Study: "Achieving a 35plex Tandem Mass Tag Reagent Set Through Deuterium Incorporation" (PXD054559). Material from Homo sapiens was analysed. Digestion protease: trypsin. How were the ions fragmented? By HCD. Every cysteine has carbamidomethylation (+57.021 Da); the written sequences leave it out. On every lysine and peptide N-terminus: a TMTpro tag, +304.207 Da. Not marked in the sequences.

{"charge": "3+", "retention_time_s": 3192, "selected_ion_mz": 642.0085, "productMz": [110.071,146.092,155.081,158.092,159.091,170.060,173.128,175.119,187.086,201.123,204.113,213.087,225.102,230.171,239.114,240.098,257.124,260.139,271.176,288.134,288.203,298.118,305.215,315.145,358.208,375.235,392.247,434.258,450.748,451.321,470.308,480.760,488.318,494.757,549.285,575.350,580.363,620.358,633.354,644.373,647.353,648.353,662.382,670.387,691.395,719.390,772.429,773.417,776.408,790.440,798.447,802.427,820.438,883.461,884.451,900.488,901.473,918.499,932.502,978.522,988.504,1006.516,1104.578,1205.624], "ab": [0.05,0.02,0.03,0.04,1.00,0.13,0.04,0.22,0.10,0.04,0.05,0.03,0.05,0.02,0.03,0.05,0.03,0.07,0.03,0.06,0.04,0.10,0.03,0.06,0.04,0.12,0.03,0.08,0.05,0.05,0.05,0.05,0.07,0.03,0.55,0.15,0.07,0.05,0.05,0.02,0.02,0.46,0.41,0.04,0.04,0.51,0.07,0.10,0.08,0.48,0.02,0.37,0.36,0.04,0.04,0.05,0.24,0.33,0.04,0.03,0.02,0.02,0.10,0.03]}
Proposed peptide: EDVATWQQSSLSLR, 0.99
Molecular formula: C77[13C]7H135N21[15N]2O28 | Calculated monoisotopic mass: 1923.0022 Da | Error: +0.7 ppm | Bonds covered: 13 of 13 | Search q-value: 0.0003 | From protein: Nucleolar protein 14 (NOP14, P78316) | Precursor neutral mass: 1923.004 Da | Order not fixed by the main ion series: none
Peak labels: 175.119 (y1), 288.203 (y2), 375.235 (y3), 488.318 (y4), 575.350 (y5), 662.382 (y6), 790.440 (y7), 918.499 (y8), 1104.578 (y9), 1205.624 (y10), 434.258 (b1), 549.285 (b2), 648.353 (b3), 719.390 (b4), 820.438 (b5), 1006.516 (b6), 158.092 (y1-NH3), 271.176 (y2-NH3), 358.208 (y3-NH3), 470.308 (y4-H2O), 644.373 (y6-H2O), 772.429 (y7-H2O), 773.417 (y7-NH3), 900.488 (y8-H2O), 901.473 (y8-NH3), 450.748 (y8-H2O^2), 802.427 (b5-H2O), 988.504 (b6-H2O), 620.358 (a3), 691.395 (a4), 978.522 (a6), 173.128 (internal-SL-CO), 201.123 (internal-SL), 257.124 (internal-QQ), 260.139 (internal-TW-CO), 288.134 (internal-TW), 315.145 (internal-WQ), 159.091 (imm. W), 305.215 (cleaved tag)